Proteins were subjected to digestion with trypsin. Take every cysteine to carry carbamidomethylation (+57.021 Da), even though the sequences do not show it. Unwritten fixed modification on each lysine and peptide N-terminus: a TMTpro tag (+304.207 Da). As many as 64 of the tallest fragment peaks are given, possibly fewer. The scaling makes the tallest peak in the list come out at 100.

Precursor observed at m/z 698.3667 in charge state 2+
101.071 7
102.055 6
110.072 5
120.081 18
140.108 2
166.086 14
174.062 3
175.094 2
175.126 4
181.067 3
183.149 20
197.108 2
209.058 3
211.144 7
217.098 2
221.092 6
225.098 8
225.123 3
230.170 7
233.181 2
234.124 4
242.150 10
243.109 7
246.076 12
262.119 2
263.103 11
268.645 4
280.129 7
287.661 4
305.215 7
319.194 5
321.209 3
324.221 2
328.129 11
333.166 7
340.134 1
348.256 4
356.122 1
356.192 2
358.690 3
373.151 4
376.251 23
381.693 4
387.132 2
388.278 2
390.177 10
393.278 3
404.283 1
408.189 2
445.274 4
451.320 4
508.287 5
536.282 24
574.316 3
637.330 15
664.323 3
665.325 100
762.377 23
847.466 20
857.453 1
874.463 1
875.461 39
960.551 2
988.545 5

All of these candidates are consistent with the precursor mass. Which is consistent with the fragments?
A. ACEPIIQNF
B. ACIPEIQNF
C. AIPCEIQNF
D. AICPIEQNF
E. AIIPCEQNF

A

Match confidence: 99%
What each peak is: y1 +F = 166.086; y2 +N = 280.129; y3 +Q = 408.189; b1 +A = 376.251; b2 +C = 536.282; b3 +E = 665.325; b4 +P = 762.377; b5 +I = 875.461; b6 +I = 988.545; y2-H2O = 262.119; y2-NH3 = 263.103; y3-H2O = 390.177; b5-H2O = 857.453; a1 = 348.256; a2 = 508.287; a3 = 637.330; a5 = 847.466; a6 = 960.551; internal-PI-CO = 183.149; internal-PI = 211.144; internal-IQ = 242.150; internal-QN = 243.109; internal-IQN = 356.192; internal-CEP = 387.132; Imm-Q = 101.071; Imm-E = 102.055; Imm-F = 120.081; whole tag = 305.215